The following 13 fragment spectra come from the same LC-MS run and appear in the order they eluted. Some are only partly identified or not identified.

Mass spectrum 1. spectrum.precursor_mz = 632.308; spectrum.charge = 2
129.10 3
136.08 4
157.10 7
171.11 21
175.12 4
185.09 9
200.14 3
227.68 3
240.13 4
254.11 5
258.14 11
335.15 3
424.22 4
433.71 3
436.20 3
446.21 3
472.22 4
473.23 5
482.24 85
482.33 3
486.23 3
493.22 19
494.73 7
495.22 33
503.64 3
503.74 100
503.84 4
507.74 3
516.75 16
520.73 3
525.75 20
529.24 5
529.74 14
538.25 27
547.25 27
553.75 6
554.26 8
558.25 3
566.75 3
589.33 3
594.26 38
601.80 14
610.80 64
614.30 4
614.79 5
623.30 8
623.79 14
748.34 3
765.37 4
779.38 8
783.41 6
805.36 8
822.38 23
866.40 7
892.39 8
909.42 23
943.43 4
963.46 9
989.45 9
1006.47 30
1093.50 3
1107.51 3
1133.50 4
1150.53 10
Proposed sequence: LGSPSGK(carb)TGTC(cam)R - 90%
Annotation: 157.10 int SP-CO; 171.11 b2; 175.12 y1; 185.09 int SP; 240.13 b3-H2O; 258.14 b3; 335.15 y2; 424.22 b5-H2O; 436.20 y3; 446.21 y8-H2O++; 493.22 y4; 494.73 y9-H2O++; 495.22 y9-NH3++; 503.74 y9++; 538.25 y10-H2O++; 547.25 y10++; 566.75 y11-H2O++; 594.26 y5; 623.30 precursor-H2O++; 623.79 precursor-NH3++; 748.34 y6-NH3; 765.37 y6; 805.36 y7-NH3; 822.38 y7; 892.39 y8-NH3; 909.42 y8; 989.45 y9-NH3; 1006.47 y9; 1093.50 y10; 1133.50 y11-NH3; 1150.53 y11

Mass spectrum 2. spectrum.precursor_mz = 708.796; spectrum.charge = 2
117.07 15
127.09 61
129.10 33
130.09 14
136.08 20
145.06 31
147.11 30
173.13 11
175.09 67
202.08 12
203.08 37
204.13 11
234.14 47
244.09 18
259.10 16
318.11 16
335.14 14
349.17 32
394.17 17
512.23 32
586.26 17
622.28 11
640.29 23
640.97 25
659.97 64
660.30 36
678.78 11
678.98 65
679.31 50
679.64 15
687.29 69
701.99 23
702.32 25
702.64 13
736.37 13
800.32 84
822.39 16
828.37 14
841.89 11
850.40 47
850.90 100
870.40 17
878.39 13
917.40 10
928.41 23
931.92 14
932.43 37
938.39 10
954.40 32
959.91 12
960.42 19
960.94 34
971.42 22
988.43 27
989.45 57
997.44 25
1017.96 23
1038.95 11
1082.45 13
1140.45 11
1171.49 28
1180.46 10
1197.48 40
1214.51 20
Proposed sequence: AMDQK(carb)C(cam)QYDSK - 90%
Annotation: 129.10 y1-H2O; 130.09 y1-NH3; 136.08 imm Y; 147.11 y1; 175.09 a2; 203.08 b2; 234.14 y2; 318.11 b3; 349.17 y3; 512.23 y4; 622.28 y5-H2O; 640.29 y5; 800.32 y6; 954.40 y7-NH3; 971.42 y7; 1082.45 y8-NH3; 1197.48 y9-NH3; 1214.51 y9

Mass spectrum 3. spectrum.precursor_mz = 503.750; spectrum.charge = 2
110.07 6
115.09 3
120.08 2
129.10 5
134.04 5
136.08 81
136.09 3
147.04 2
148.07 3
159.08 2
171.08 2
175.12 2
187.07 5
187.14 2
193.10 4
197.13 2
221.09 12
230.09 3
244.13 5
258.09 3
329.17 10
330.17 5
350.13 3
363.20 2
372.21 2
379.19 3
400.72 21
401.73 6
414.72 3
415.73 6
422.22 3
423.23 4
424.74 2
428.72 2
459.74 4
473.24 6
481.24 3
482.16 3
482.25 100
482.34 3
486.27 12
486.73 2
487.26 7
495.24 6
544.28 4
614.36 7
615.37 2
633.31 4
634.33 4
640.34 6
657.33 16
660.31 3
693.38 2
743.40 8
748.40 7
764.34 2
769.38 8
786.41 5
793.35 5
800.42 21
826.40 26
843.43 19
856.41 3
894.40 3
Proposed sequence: YGEK(carb)RPVD - 85%
Annotation: 134.04 y1; 136.08 imm Y; 193.10 a2; 221.09 b2; 330.17 y3; 350.13 b3; 379.19 b6-NH3++; 422.22 y7++; 428.72 b7-NH3++; 486.27 y4; 495.24 precursor-NH3++; 640.34 y5-NH3; 660.31 b5-NH3; 769.38 y6-NH3; 786.41 y6; 826.40 y7-NH3; 843.43 y7

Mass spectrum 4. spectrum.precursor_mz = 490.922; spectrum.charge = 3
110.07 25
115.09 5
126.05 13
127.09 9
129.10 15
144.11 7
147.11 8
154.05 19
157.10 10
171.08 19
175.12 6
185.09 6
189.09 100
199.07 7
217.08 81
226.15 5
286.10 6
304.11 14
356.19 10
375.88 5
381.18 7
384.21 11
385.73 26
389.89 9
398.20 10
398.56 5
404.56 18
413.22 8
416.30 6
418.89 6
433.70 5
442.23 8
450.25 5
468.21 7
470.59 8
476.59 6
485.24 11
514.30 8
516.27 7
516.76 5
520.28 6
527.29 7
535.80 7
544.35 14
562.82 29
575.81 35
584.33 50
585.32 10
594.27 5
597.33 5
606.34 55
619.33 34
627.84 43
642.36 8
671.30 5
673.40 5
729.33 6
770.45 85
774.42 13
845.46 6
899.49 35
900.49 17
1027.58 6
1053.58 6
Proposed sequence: SESPK(carb)EPEQLRK - 80%
Annotation: 129.10 y1-H2O; 147.11 y1; 157.10 int SP-CO; 185.09 int SP; 189.09 a2; 199.07 b2-H2O; 217.08 b2; 286.10 b3-H2O; 304.11 b3; 356.19 int SPK(carb); 385.73 y6++; 389.89 y9+++; 398.20 int PK(carb)E; 416.30 y3; 418.89 y10+++; 450.25 y7++; 485.24 int ESPK(carb); 527.29 y8-NH3++; 535.80 y8++; 544.35 y4; 575.81 y9-NH3++; 584.33 y9++; 619.33 y10-NH3++; 627.84 y10++; 673.40 y5; 770.45 y6; 899.49 y7

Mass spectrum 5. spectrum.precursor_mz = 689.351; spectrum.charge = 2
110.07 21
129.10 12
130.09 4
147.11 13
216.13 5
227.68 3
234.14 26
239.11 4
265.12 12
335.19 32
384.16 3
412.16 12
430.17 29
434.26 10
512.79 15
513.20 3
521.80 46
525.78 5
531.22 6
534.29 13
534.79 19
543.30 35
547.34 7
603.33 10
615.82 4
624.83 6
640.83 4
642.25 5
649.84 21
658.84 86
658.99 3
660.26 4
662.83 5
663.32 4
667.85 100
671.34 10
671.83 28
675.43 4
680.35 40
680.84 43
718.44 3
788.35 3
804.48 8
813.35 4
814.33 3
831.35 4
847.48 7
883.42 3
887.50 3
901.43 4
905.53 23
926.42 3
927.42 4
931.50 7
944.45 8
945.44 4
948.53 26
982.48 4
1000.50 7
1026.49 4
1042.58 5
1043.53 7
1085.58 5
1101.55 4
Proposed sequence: EYHTEK(carb)LVTSK - 90%
Annotation: 110.07 imm H; 129.10 y1-H2O; 130.09 y1-NH3; 147.11 y1; 216.13 y2-H2O; 234.14 y2; 239.11 int HT; 265.12 a2; 335.19 y3; 412.16 b3-H2O; 430.17 b3; 434.26 y4; 513.20 b4-H2O; 531.22 b4; 534.29 y9-H2O++; 534.79 y9-NH3++; 543.30 y9++; 547.34 y5; 615.82 y10-H2O++; 624.83 y10++; 642.25 b5-H2O; 660.26 b5; 680.35 precursor-H2O++; 680.84 precursor-NH3++; 718.44 y6; 813.35 b6-H2O; 814.33 b6-NH3; 831.35 b6; 847.48 y7; 927.42 b7-NH3; 931.50 y8-NH3; 944.45 b7; 948.53 y8; 1026.49 b8-NH3; 1085.58 y9

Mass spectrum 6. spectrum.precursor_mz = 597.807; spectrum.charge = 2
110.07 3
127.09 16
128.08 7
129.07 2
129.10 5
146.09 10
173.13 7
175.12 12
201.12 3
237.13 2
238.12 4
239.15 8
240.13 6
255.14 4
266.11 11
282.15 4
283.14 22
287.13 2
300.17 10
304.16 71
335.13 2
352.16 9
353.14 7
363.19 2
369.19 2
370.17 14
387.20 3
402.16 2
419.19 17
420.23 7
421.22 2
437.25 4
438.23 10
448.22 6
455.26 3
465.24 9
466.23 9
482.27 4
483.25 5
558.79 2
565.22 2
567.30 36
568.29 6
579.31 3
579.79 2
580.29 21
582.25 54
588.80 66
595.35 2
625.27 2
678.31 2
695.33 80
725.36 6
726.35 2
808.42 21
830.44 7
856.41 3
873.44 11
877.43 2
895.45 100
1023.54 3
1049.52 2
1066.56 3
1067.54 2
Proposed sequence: QK(carb)SILYDER - 90%
Annotation: 173.13 int SI-CO; 175.12 y1; 201.12 int SI; 282.15 b2-H2O; 283.14 b2-NH3; 287.13 y2-NH3; 300.17 b2; 304.16 y2; 369.19 b3-H2O; 370.17 b3-NH3; 387.20 b3; 402.16 y3-NH3; 419.19 y3; 482.27 b4-H2O; 483.25 b4-NH3; 565.22 y4-NH3; 582.25 y4; 588.80 precursor-H2O++; 595.35 b5-H2O; 678.31 y5-NH3; 695.33 y5; 808.42 y6; 873.44 b7-H2O; 877.43 y7-H2O; 895.45 y7; 1049.52 y8-NH3; 1066.56 y8

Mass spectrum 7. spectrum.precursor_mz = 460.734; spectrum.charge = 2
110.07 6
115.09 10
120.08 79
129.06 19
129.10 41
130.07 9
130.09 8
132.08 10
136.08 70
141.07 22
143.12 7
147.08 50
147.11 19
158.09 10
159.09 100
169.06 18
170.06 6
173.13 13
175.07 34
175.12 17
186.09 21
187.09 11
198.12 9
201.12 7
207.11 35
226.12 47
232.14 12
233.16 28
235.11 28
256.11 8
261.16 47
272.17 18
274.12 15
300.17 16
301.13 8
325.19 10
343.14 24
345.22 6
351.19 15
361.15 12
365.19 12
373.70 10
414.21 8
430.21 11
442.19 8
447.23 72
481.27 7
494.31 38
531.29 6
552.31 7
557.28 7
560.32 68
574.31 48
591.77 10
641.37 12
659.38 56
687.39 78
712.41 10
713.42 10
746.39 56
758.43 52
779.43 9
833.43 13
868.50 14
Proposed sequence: SSWLWNK - 99%
Annotation: 129.10 y1-H2O; 130.09 y1-NH3; 147.08 a2; 147.11 y1; 159.09 imm W; 175.07 b2; 261.16 y2; 343.14 b3-H2O; 361.15 b3; 365.19 y5-NH3++; 373.70 y5++; 414.21 int LWN; 430.21 y3-NH3; 447.23 y3; 560.32 y4; 746.39 y5; 833.43 y6

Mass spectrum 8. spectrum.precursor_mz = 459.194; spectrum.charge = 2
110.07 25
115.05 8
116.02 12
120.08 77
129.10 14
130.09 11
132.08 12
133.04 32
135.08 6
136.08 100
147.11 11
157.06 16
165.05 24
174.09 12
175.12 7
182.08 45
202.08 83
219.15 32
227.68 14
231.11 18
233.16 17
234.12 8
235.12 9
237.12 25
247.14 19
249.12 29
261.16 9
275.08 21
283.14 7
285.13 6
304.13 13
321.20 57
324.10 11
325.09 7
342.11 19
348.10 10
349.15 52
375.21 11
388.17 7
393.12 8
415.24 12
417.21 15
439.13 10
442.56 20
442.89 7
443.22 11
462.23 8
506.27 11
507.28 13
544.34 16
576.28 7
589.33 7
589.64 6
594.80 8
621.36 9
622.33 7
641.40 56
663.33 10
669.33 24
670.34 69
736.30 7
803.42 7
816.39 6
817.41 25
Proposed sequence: SNFLNC(cam)Y - 98%
Annotation: 120.08 imm F; 133.04 imm C(cam); 136.08 imm Y; 174.09 a2; 182.08 y1; 202.08 b2; 324.10 y2-H2O; 342.11 y2; 349.15 b3; 388.17 int LNC(cam); 439.13 y3-NH3; 462.23 b4; 576.28 b5

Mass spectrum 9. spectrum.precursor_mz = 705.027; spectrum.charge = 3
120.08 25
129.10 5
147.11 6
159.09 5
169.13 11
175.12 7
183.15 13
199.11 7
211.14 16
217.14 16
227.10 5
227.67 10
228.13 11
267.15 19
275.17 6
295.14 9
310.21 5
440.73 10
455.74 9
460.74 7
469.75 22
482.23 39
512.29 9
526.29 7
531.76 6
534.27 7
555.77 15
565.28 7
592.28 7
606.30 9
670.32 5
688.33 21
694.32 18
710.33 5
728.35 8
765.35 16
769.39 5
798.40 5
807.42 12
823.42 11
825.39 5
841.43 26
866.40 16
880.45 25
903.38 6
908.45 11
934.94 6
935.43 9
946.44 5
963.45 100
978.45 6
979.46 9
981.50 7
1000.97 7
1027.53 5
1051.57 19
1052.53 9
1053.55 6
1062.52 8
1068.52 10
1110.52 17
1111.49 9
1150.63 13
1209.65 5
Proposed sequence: FGK(carb)HGGTIPIVPTAEFQDR - 80% / (carb)-FGKHGGTIPIVPTAEFQDR - 5%
The fragments leave the site open.
Annotation, assuming the first: 120.08 imm F; 175.12 y1; 183.15 int IP-CO; 199.11 int PT; 211.14 int IP; 460.74 b9-H2O++; 469.75 b9++; 482.23 y8++; 526.29 b10++; 531.76 y9++; 565.28 y4; 694.32 y5; 710.33 b7-H2O; 728.35 b7; 765.35 y6; 823.42 b8-H2O; 841.43 b8; 866.40 y7; 946.44 y8-NH3; 963.45 y8; 1051.57 b10; 1062.52 y9; 1150.63 b11

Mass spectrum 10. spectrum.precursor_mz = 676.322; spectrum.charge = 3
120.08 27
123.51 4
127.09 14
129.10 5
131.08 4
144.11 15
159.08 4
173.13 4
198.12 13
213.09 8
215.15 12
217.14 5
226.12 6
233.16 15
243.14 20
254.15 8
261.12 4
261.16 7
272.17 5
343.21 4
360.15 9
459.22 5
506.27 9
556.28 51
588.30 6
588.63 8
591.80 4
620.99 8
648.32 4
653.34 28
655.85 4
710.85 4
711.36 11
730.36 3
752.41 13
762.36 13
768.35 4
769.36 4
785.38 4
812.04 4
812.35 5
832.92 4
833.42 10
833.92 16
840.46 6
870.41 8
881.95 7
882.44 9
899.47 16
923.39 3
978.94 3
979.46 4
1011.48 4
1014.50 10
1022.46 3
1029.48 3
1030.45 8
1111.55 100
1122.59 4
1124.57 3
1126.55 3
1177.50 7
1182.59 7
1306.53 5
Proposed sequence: FLNEPYLQVDFHTEM(ox)K - 50%
Annotation: 120.08 imm F; 129.10 y1-H2O; 233.16 a2; 261.16 b2; 762.36 y12++; 923.39 y7; 1022.46 y8

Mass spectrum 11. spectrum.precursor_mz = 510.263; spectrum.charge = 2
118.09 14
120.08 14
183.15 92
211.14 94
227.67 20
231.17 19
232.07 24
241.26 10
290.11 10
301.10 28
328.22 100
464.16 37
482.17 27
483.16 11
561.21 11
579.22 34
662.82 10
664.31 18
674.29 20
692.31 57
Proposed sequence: C(cam)ASYPIPLV - 99%
Annotation: 118.09 y1; 183.15 int PI-CO; 211.14 int PI; 231.17 y2; 232.07 b2; 301.10 b3-H2O; 328.22 y3; 464.16 b4-H2O; 482.17 b4; 561.21 b5-H2O; 579.22 b5; 674.29 b6-H2O

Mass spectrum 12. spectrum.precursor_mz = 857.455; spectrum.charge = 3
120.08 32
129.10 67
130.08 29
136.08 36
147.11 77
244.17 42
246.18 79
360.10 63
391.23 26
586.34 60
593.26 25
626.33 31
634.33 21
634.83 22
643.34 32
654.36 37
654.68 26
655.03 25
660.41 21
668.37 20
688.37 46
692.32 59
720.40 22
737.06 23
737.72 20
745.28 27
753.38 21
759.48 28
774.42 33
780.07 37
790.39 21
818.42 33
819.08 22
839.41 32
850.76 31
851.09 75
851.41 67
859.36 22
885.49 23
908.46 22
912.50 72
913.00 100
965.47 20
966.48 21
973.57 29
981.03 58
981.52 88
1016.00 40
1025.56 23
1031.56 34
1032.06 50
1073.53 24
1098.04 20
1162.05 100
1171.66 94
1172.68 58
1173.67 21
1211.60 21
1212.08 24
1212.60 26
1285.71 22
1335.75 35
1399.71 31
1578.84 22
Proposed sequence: EGNKPVLFQGNTNPTDVVVAVFPK - 90%
Annotation: 120.08 imm F; 129.10 y1-H2O; 130.08 y1-NH3; 147.11 y1; 244.17 y2; 391.23 y3; 586.34 y11++; 634.33 b12-H2O++; 634.83 b12-H2O++ 13C; 643.34 b12++; 660.41 y6; 720.40 b7-H2O; 759.48 y7; 790.39 b15-H2O++; 885.49 b8; 908.46 y17-NH3++; 973.57 y9; 1171.66 y11; 1285.71 y12; 1399.71 b13

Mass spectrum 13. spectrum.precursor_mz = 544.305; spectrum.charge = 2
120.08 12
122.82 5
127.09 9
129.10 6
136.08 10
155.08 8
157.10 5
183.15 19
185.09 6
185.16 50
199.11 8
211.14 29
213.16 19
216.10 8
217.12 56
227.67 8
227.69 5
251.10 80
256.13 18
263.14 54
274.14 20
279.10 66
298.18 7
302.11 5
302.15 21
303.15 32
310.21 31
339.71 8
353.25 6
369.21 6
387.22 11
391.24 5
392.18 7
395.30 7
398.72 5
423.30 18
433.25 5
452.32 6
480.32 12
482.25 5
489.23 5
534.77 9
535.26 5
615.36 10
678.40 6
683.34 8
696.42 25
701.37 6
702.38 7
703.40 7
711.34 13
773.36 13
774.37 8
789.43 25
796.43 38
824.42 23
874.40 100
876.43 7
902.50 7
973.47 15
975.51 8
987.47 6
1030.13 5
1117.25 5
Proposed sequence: DYLPLVLGPT - 99%
Annotation: 136.08 imm Y; 199.11 y2-H2O; 217.12 y2; 251.10 a2; 256.13 y3-H2O; 274.14 y3; 279.10 b2; 310.21 int PLV; 369.21 y4-H2O; 387.22 y4; 392.18 b3; 423.30 int LPLV; 480.32 int PLVLG; 489.23 b4; 678.40 y7-H2O; 696.42 y7; 701.37 b6

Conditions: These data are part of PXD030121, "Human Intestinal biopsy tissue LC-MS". The analysed material came from Homo sapiens. Conditions of this sample: material: colon biopsy tissue; clinical group: severe ulcerative colitis; treatment: none (no infliximab history). The peptides come from proteins digested with trypsin. Precursors were fragmented using HCD; instrument: Orbitrap Exploris 480.